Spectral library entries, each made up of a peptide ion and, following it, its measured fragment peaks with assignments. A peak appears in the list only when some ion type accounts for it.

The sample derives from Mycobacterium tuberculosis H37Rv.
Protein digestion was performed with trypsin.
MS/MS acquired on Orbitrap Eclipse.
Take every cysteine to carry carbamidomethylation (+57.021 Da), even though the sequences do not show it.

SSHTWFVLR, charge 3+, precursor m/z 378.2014
<peaks>
120.081: 100% Imm-F
387.272: 78% y(3)
288.204: 68% y(2)
175.119: 65% y(1)
110.071: 37% Imm-H
534.341: 32% y(4)
271.177: 23% y(2)-NH3
159.092: 23% Imm-W
225.099: 22% internal SH
395.168: 18% b(4)-H2O
413.180: 17% b(4)
239.115: 15% internal HT
312.131: 13% b(3)
158.093: 12% y(1)-NH3
221.104: 9% internal HT-H2O
294.122: 9% b(3)-H2O
821.466: 7% y(6)
581.248: 7% b(5)-H2O
326.146: 6% internal SHT
720.417: 6% y(5)
370.247: 5% y(3)-NH3
</peaks>
Estimated probability: 99%

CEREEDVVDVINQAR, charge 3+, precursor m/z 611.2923
<peaks>
815.437: 100% y(7)
819.298: 83% b(6)
601.344: 80% y(5)
918.363: 71% b(7)
488.259: 67% y(4)
1132.457: 44% b(9)
700.413: 37% y(6)
410.152: 25% b(6) 2+
374.216: 21% y(3)
175.119: 21% y(1)
566.731: 18% b(9) 2+
914.506: 16% y(8)
798.417: 14% y(7)-NH3
459.686: 13% b(7) 2+
1231.545: 13% b(10)
1017.448: 12% b(8)
</peaks>
Estimated probability: 99%

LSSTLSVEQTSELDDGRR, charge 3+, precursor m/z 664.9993
<peaks>
746.358: 100% y(13) 2+
896.939: 77% y(16) 2+
940.455: 58% y(17) 2+
802.900: 42% y(14) 2+
853.925: 23% y(15) 2+ 13C
653.308: 21% y(11) 2+
702.842: 19% y(12) 2+
853.423: 19% y(15) 2+
388.242: 17% y(3)
173.128: 16% a(2)
175.119: 15% y(1)
201.123: 12% b(2)
588.786: 11% y(10) 2+
503.272: 10% y(4)
371.192: 10% b(4)-H2O
</peaks>
Estimated probability: 99%